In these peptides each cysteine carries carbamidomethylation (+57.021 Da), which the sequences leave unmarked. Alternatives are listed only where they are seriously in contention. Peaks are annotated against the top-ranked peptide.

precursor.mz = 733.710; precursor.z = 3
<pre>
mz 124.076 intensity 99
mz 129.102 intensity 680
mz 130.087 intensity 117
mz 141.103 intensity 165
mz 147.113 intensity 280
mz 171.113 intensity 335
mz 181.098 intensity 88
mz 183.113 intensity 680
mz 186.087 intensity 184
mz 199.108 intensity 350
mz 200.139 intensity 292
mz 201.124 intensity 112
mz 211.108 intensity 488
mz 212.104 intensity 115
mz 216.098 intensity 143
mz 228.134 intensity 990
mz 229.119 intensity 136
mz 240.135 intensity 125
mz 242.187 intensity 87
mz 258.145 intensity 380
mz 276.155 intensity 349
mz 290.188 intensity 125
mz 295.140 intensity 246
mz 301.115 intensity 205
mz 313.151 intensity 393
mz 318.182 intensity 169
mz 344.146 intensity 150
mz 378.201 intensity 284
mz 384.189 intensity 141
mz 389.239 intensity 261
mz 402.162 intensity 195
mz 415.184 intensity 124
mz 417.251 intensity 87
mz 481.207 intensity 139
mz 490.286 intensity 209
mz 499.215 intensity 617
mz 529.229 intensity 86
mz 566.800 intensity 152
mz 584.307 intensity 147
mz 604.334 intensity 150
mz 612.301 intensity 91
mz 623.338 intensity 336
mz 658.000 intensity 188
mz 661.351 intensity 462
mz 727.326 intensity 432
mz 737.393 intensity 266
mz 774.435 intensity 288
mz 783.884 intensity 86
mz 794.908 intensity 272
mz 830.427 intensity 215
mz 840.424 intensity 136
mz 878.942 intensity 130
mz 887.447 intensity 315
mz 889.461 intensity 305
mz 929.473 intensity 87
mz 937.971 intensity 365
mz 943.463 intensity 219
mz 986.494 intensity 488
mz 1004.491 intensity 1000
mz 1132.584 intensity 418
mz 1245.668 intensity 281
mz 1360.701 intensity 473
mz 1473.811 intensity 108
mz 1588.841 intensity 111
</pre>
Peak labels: y1 +K at 147.113, y2 +E at 276.155, y3 +L at 389.239, y4 +T at 490.286, y5 +N at 604.334, y6 +G at 661.351, y7 +L at 774.435, y8 +D at 889.461, y9 +D at 1004.491, y10 +K at 1132.584, y10++ at 566.800, y11 +L at 1245.668, y11++ at 623.338, y12 +D at 1360.701, y13++ +I at 737.393, y14++ +D at 794.908, y15++ +A at 830.427, y16++ +N at 887.447, y17++ +T at 937.971, y18++ +P at 986.494, y18+++ at 658.000, b2 +IN at 228.134, y1-H2O at 129.102, y1-NH3 at 130.087, y2-H2O at 258.145, y16-NH3++ at 878.942, b2-NH3 at 211.108, a2 at 200.139, internal LG at 171.113, internal PT-H2O at 181.098, internal NA at 186.087, internal PT at 199.108, internal DI-CO at 201.124, internal NP at 212.104, internal TN at 216.098, internal DI at 229.119, internal LK at 242.187, internal NPT-H2O at 295.140, internal NAD at 301.115, internal NPT at 313.151, internal DID at 344.146, internal PTNA at 384.189, internal TNAD at 402.162, internal ADID at 415.184, internal PTNAD at 499.215, internal PTNADI at 612.301
Likeliest peptide: INPTNADIDLKDDLGNTLEK (0.99)
PTMs: none; Monoisotopic mass: 2198.1067 Da; Matched intensity: 81%; Observed mass: 2198.108 Da

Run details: The analysed material came from Homo sapiens. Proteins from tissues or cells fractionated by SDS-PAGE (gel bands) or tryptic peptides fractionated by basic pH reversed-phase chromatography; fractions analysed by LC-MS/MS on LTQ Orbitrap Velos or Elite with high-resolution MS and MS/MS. Fragmentation: HCD.